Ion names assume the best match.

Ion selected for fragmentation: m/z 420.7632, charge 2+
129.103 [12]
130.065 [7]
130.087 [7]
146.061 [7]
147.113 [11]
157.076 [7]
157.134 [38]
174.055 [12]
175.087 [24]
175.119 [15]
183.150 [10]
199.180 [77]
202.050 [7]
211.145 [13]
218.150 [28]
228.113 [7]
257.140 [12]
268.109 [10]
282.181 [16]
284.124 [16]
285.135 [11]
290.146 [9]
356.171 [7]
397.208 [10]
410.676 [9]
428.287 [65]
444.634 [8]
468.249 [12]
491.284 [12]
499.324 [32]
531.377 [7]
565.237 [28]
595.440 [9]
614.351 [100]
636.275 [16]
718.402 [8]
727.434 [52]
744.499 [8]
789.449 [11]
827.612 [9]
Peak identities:
mz,ion
147.11,y1 +K
218.15,y2 +A
428.29,y4 +PL
499.32,y5 +A
614.35,y6 +D
727.43,y7 +L
129.10,y1-H2O
130.09,y1-NH3
199.18,a2
183.15,internal PL-CO
211.15,internal PL
282.18,internal APL
284.12,internal DAP
397.21,internal LDAP
Possible sequences: {"ILDAPLAK": "99%"}
Elemental formula: C39H69N9O11; Monoisotopic mass: 839.5117 Da; Precursor mass error: +0.2 ppm; Bonds covered: 6 of 7; Protein match: Porphobilinogen deaminase (hemC, A0A2K8U619); Protein positions: 47-54; Species: Candidatus Thiodictyon; Neutral mass: 839.512 Da; Order taken from the database: P5-L6

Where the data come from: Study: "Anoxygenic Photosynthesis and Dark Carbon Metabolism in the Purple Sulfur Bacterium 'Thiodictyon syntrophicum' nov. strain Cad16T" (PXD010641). Species of origin: Candidatus Thiodictyon syntrophicum str. Cad16. The sample: strain: Cad16T; genome: GCA_002813775.1; material: cells from in situ dialysis bag culture; medium: autotrophic Pfennig's medium II; setting: Lake Cadagno chemocline, in situ. The enzyme used for digestion was trypsin. Mass spectrometer Q Exactive, fragmentation HCD.